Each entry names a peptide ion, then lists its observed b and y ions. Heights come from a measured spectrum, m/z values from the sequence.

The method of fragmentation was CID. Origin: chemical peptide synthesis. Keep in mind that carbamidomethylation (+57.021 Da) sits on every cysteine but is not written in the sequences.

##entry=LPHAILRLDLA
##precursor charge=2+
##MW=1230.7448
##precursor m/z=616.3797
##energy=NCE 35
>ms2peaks
- 203.139 (1) "y2"
- 211.144 (1) "b2"
- 266.666 (1) "b5²⁺"
- 294.179 (1) "y5²⁺"
- 318.166 (1) "y3"
- 348.203 (1) "b3"
- 350.721 (1) "y6²⁺"
- 401.258 (1) "b7²⁺"
- 407.263 (1) "y7²⁺"
- 419.240 (1) "b4"
- 431.250 (1) "y4"
- 457.800 (1) "b8²⁺"
- 511.311 (100) "y9²⁺"
- 515.314 (6) "b9²⁺"
- 532.324 (2) "b5"
- 559.838 (6) "y10²⁺"
- 571.856 (24) "b10²⁺"
- 587.351 (2) "y5"
- 645.408 (1) "b6"
- 700.435 (3) "y6"
- 801.509 (1) "b7"
- 813.519 (5) "y7"
- 884.556 (5) "y8"
- 914.593 (1) "b8"
- 1021.615 (1) "y9"
- 1029.620 (1) "b9"
- 1118.668 (1) "y10"
- 1142.704 (1) "b10"

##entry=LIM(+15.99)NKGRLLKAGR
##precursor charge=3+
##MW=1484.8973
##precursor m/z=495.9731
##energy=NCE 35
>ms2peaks
- 175.119 (4) "y1"
- 216.140 (1) "y4²⁺"
- 227.175 (12) "b2"
- 232.140 (2) "y2"
- 303.178 (7) "y3"
- 329.224 (1) "y6²⁺"
- 337.189 (1) "b6²⁺"
- 374.211 (6) "b3"
- 407.275 (5) "y7²⁺"
- 415.239 (18) "b7²⁺"
- 431.272 (22) "y4"
- 435.785 (35) "y8²⁺"
- 471.781 (9) "b8²⁺"
- 499.833 (2) "y9²⁺"
- 528.323 (7) "b9²⁺"
- 544.357 (7) "y5"
- 556.854 (35) "y10²⁺"
- 592.371 (9) "b10²⁺"
- 616.349 (3) "b5"
- 627.889 (2) "b11²⁺"
- 630.372 (100) "y11²⁺"
- 656.400 (6) "b12²⁺"
- 657.441 (10) "y6"
- 673.370 (1) "b6"
- 686.914 (15) "y12²⁺"
- 813.542 (1) "y7"
- 829.471 (4) "b7"
- 942.555 (1) "b8"
- 1055.639 (1) "b9"

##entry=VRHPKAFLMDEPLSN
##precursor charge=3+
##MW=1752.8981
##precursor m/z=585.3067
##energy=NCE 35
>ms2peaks
- 197.121 (1) "b3²⁺"
- 220.093 (8) "y2"
- 256.177 (1) "b2"
- 309.695 (1) "b5²⁺"
- 333.177 (1) "y3"
- 345.214 (1) "b6²⁺"
- 393.236 (2) "b3"
- 418.748 (1) "b7²⁺"
- 430.230 (7) "y4"
- 475.290 (14) "b8²⁺"
- 490.288 (1) "b4"
- 540.810 (4) "b9²⁺"
- 559.272 (4) "y5"
- 598.324 (6) "b10²⁺"
- 618.383 (1) "b5"
- 662.845 (30) "b11²⁺"
- 674.299 (1) "y6"
- 681.342 (2) "y12²⁺"
- 689.421 (2) "b6"
- 711.372 (3) "b12²⁺"
- 767.914 (100) "b13²⁺"
- 805.340 (1) "y7"
- 811.430 (72) "b14²⁺"
- 836.489 (1) "b7"
- 918.424 (1) "y8"
- 949.573 (1) "b8"
- 1065.492 (1) "y9"
- 1080.614 (1) "b9"
- 1195.641 (1) "b10"